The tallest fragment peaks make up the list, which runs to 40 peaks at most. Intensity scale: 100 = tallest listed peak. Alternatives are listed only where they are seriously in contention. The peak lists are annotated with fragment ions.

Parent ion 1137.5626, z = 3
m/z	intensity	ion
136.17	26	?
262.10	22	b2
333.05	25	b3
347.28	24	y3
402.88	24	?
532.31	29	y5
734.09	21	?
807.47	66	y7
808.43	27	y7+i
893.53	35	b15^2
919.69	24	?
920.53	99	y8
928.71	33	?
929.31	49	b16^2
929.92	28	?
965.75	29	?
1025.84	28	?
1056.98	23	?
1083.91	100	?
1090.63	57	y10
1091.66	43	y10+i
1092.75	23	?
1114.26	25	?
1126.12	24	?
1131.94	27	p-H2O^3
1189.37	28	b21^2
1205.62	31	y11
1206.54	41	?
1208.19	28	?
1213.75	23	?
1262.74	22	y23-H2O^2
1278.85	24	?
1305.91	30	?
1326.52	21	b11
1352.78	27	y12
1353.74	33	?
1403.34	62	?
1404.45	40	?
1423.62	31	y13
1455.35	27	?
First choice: NFAFLEFRSVDETTQAMAFDGIIFQGQSLK (prob. 99%)
PTMs: none
Backbone bonds with an ion: 14 of 29
Organism: Mus musculus
Neutral mass: 3409.666 Da
Order not fixed by the main ion series: N1-F2, F4-D11, E12-Q15, F24-Q25, G26-Q27, S28-K30

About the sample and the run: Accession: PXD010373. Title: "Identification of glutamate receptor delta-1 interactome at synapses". Species sampled: Mus musculus. Sample details: strain: Swiss; material: brain synaptic membrane fraction; time: postnatal day 15; extract: immunoprecipitation, on-bead tryptic digest. Enzyme: trypsin. MS instrument: Orbitrap Fusion Lumos | fragmentation: HCD. The fragment scans are low resolution (about ±0.5 m/z).